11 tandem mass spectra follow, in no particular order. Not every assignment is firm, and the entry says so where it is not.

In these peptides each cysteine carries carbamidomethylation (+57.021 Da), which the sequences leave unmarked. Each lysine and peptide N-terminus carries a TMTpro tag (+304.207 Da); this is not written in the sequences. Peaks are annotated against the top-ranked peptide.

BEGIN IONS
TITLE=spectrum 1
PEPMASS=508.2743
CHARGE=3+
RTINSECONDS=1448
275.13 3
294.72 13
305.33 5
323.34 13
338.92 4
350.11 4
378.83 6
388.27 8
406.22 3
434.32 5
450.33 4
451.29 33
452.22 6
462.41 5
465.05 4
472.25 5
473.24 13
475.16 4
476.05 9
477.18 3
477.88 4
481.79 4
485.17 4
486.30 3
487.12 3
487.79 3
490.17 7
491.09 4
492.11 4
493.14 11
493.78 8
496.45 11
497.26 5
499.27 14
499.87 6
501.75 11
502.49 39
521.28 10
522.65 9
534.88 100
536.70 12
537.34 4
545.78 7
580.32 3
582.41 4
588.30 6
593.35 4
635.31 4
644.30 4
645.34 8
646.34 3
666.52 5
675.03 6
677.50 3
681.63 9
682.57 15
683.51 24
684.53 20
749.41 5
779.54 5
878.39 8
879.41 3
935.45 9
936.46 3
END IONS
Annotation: 451.29 (y1 +K), 588.30 (y2 +H), 294.72 (y2++), 645.34 (y3 +G), 323.34 (y3++), 501.75 (y6++ +NNE), 406.22 (b1 +T), 521.28 (b2 +D), 635.31 (b3 +N), 749.41 (b4 +N), 878.39 (b5 +E), 935.45 (b6 +G), 536.70 (b7++ +H), 434.32 (y1-NH3), 502.49 (precursor-H2O+++), 452.22 (y1 13C), 646.34 (y3 13C), 879.41 (b5 13C), 936.46 (b6 13C)
Best match: TDNNEGHK
Probability: 90%
Calculated monoisotopic mass: 1521.8033 Da

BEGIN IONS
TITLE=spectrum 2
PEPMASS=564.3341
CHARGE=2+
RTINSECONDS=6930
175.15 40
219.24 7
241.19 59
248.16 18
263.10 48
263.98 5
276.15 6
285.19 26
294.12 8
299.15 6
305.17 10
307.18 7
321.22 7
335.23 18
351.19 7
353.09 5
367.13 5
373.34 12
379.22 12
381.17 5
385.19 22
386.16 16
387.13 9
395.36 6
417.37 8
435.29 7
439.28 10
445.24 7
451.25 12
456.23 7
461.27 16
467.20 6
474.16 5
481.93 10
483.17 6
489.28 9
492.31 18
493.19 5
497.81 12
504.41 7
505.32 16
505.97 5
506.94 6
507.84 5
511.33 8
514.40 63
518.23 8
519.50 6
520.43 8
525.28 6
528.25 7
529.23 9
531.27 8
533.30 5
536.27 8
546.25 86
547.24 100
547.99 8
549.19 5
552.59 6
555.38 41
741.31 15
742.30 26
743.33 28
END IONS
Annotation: no ion series assigned
Best match: no reliable match

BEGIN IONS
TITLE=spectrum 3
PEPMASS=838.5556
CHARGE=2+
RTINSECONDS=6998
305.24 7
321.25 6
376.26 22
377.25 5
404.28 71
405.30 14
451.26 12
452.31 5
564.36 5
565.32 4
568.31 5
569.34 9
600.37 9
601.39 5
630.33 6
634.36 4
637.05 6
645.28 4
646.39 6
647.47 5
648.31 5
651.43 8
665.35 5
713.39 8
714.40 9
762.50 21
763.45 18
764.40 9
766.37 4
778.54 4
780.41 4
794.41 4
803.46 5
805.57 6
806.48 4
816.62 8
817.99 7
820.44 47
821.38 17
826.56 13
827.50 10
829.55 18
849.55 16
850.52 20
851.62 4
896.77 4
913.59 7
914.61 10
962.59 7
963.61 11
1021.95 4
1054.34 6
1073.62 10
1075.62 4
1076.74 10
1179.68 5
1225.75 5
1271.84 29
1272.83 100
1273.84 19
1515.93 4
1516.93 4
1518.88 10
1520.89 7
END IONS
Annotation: no ion series assigned
Best match: no peptide assigned

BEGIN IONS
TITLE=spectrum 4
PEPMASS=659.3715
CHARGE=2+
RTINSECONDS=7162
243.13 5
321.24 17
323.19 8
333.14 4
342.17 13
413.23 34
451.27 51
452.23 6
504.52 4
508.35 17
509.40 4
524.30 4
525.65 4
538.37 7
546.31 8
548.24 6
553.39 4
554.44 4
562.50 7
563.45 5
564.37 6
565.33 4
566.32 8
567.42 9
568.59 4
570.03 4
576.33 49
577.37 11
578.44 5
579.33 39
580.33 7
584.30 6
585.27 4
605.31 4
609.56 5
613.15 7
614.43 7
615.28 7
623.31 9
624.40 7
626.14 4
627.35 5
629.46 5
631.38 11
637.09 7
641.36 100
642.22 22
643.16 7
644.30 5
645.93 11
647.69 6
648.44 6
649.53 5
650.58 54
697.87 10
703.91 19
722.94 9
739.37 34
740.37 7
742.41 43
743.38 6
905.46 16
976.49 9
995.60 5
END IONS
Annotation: no ion series assigned
Best match: unidentified

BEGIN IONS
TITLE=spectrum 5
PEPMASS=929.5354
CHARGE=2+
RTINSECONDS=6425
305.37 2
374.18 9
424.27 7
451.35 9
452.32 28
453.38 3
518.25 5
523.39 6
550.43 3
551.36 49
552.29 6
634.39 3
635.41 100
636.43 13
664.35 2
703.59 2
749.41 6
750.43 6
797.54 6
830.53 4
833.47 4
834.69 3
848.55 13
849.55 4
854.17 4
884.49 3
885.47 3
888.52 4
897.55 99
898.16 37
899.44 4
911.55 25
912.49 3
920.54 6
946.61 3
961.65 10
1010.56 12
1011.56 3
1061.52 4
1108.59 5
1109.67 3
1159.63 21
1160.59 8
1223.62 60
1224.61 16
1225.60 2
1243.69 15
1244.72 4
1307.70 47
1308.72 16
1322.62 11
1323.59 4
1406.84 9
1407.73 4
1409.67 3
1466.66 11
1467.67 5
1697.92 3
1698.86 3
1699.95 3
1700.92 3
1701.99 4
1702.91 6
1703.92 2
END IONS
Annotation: no ion series assigned
Best match: unknown

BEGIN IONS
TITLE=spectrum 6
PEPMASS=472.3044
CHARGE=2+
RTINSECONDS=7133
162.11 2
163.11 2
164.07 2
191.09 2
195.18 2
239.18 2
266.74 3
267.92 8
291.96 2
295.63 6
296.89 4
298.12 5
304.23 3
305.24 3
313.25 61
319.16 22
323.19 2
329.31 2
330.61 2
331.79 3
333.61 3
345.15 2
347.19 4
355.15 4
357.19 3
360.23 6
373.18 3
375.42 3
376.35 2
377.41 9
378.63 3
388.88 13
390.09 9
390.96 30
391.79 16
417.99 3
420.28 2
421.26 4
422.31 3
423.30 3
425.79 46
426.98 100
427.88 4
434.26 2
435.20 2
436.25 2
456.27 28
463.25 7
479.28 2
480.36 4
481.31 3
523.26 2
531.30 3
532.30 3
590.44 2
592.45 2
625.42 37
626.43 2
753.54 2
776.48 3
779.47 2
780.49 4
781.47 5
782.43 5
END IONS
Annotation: no ion series assigned
Best match: unassigned

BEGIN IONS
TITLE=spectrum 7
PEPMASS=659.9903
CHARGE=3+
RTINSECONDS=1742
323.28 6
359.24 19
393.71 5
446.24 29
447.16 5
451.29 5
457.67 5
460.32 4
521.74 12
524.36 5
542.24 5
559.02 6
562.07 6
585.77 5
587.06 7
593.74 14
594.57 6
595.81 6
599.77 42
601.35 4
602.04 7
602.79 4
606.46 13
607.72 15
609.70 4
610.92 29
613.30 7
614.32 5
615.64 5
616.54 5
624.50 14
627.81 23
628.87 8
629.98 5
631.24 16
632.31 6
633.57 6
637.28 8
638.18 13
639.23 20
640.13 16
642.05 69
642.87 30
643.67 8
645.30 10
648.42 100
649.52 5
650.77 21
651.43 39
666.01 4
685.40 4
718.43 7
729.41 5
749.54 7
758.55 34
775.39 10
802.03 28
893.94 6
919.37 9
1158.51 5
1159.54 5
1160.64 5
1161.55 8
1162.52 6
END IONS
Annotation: no ion series assigned
Best match: no reliable match

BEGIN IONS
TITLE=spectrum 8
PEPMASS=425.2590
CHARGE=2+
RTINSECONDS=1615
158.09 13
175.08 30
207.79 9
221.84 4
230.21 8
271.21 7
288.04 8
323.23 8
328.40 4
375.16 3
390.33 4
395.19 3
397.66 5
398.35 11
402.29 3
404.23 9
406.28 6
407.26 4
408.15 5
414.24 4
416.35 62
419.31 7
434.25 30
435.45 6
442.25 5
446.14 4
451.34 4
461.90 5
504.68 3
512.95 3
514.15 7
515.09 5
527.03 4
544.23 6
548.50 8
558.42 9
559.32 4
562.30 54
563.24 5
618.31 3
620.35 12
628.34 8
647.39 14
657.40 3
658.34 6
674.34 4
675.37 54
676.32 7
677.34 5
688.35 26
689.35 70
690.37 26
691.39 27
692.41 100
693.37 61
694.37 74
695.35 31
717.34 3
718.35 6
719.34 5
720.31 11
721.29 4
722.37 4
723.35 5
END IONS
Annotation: no ion series assigned
Best match: no confident match

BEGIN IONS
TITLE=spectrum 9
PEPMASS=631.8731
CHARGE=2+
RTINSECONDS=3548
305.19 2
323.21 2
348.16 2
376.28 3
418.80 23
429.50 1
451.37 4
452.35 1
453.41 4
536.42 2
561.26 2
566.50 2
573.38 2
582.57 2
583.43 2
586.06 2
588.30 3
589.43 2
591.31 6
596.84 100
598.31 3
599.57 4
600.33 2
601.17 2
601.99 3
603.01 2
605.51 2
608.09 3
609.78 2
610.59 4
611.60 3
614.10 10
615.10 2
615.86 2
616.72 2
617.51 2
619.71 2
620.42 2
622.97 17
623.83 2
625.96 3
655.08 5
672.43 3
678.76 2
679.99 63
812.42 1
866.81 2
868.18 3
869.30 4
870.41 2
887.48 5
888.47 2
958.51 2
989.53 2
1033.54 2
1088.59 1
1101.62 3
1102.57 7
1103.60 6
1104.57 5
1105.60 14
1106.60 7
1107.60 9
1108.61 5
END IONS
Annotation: 672.43 (y6), 887.48 (y8 +SQ), 376.28 (b1 +A), 591.31 (b3 +SQ), 989.53 (b7), 348.16 (a1), 622.97 (precursor-H2O++)
Best match: ASQPSLTVR
Probability: 70%

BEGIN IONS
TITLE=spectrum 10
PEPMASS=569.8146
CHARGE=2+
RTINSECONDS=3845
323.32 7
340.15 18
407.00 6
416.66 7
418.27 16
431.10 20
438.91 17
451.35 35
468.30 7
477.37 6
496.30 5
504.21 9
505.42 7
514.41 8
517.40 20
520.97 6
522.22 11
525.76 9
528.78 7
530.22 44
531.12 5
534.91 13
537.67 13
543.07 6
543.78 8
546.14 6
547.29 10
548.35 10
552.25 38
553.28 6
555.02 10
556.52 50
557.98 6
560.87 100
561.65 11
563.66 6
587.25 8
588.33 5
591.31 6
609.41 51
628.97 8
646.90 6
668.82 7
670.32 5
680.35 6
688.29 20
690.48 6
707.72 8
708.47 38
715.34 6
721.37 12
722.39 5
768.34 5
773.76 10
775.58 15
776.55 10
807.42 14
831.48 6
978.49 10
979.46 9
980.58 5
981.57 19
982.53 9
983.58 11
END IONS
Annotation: no ion series assigned
Best match: no reliable match

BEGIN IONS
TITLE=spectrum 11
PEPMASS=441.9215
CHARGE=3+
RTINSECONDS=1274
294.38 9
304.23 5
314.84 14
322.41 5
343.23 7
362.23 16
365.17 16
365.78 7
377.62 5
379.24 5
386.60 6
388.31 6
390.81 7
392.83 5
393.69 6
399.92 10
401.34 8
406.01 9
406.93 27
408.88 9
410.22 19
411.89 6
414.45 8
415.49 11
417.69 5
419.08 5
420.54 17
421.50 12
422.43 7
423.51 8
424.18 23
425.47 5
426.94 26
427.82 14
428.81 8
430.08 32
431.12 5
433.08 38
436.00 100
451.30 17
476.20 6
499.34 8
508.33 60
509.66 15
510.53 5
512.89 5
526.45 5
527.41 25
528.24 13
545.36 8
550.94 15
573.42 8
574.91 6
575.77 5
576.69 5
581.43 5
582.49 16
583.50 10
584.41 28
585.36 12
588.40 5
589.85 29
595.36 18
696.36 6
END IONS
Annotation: 451.30 (y1 +K), 508.33 (y2 +G), 595.36 (y3 +S), 696.36 (y4 +T), 362.23 (b1 +G), 499.34 (b2 +H), 314.84 (b3++ +E), 365.17 (b4++ +T), 408.88 (b5++ +S), 436.00 (precursor-H2O+++)
Best match: GHETSGK
Probability: 85%
Calculated monoisotopic mass: 1322.7440 Da

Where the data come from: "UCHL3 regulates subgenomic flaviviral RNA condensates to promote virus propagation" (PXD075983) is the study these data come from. The sample was taken from Homo sapiens. Recorded for this sample: strain: HEK293; material: streptavidin pulldown of cell lysate; extract: biotinylated proteins (BASU proximity labelling, streptavidin enrichment); mixed conditions: ZIKV sfRNA-BoxB or control RNA motif, Zika virus or mock infection. Enzyme used for proteolysis: trypsin. Instrument used: Q Exactive HF. Fragmentation used: CID. MS2 resolution: low (0.5 m/z tolerance).